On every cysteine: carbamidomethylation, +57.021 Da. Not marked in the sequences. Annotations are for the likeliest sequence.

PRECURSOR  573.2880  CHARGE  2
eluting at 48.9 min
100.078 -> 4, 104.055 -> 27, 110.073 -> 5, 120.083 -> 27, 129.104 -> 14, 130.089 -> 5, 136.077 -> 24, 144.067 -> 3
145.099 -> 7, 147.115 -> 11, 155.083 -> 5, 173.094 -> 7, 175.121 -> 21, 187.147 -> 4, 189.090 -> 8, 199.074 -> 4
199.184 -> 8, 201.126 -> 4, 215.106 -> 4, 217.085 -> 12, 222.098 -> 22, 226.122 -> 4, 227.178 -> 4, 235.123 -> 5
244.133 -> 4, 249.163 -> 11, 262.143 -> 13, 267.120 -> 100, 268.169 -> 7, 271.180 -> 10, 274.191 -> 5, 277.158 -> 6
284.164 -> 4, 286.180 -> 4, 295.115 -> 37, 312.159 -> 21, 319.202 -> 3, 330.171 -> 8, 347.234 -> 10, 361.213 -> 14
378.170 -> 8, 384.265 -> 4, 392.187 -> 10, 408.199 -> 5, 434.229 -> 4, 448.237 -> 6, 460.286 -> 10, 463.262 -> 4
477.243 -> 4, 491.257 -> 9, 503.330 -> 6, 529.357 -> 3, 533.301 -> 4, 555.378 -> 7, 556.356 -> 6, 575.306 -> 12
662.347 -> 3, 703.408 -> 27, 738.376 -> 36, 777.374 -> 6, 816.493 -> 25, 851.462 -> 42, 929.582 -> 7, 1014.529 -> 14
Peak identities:
147.115: y1 +K
262.143: y2 +D
361.213: y3 +V
460.286: y4 +V
575.306: y5 +D
738.376: y6 +Y
851.462: y7 +I
1014.529: y8 +Y
295.115: b2 +MY
408.199: b3 +I
129.104: y1-H2O
130.089: y1-NH3
244.133: y2-H2O
267.120: a2
215.106: int. DV
249.163: int. YI-CO
277.158: int. YI
378.170: int. YDV
392.187: int. IYD
477.243: int. YDVV
491.257: int. IYDV
104.055: M immonium
136.077: Y immonium
Leading candidate: MYIYDVVDK - almost certain, 99%
Chemical formula: C53H80N10O16S; Precursor error: +12.2 ppm; Bonds covered: 8 of 8; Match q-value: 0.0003; Source protein: Pitrilysin family protein (RAK27_06505, A0AAW9K1V1); Protein's organism: Carnobacterium maltaromaticum; Neutral mass: 1144.561 Da
Apparently also in the isolation window: ATAPHVTLFDEVDATK (3+), giving b2 173.094, y3 319.202, y4 434.229, y5 533.301, y6 662.347, y7 777.374

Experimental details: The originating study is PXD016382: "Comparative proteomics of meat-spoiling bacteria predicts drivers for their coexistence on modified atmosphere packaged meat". The sample: material: bacterial cells; medium: meat simulation medium; time: exponential growth phase. Proteins were cut into peptides with trypsin. Tandem mass spectra were obtained on Q Exactive HF-X by means of HCD fragmentation.